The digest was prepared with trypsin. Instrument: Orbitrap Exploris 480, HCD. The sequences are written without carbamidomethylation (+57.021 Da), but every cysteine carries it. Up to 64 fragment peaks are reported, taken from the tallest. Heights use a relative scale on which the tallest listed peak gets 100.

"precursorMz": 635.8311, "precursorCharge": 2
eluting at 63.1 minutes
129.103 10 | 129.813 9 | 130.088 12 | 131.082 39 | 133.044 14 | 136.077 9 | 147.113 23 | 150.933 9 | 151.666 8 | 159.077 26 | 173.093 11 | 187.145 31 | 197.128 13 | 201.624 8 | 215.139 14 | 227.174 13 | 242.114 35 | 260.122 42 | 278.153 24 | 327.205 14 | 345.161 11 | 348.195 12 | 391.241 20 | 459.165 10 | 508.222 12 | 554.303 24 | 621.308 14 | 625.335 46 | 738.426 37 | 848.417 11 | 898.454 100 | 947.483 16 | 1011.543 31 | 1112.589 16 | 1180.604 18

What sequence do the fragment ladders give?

Precursor record: m/z 635.8311 | charge 2+ | neutral mass 1269.648 Da.

Beginning at water plus a proton (19.018), read the y ions from the C-terminus:
y1 147.113: +128.095 = K
y2 278.153: +131.040 = M
y3 391.241: +113.088 = L/I
y4 554.303: +163.062 = Y
y5 625.335: +71.032 = A
y6 738.426: +113.091 = L/I
y7 898.454: +160.028 = C(+57.02)
y8 1011.543: +113.089 = L/I
y9 1112.589: +101.046 = T
From the final y ion to the whole peptide (MH+): 158.07 = possibly A + S, or G + T

b ladder, starting at 1.007 for a proton, read from the N-terminus:
b2 159.077: +158.070 = possibly A + S, or G + T
b3 260.122: +101.045 = T

Together the steps give <gap 158.070>TLCLAYLMK, with each open stretch written as its mass. L stands for leucine or isoleucine, which have the same mass.

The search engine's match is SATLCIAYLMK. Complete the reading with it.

- SA: calculated 158.069, observed 158.070
Whole peptide: calculated 1269.646 Da, measured 1269.648.

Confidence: 0.99
Fragment annotation:
- 147.11: y1
- 278.15: y2
- 391.24: y3
- 554.30: y4
- 625.34: y5
- 738.43: y6
- 898.45: y7
- 1011.54: y8
- 1112.59: y9
- 159.08: b2
- 260.12: b3
- 129.10: y1-H2O
- 130.09: y1-NH3
- 242.11: b3-H2O
- 131.08: a2
- 173.09: int. AT
- 187.15: int. TL-CO
- 197.13: int. TL-H2O
- 215.14: int. TL
- 345.16: int. CIA
- 348.20: int. IAY
- 508.22: int. CIAY
- 133.04: C(cam) immonium
- 136.08: Y immonium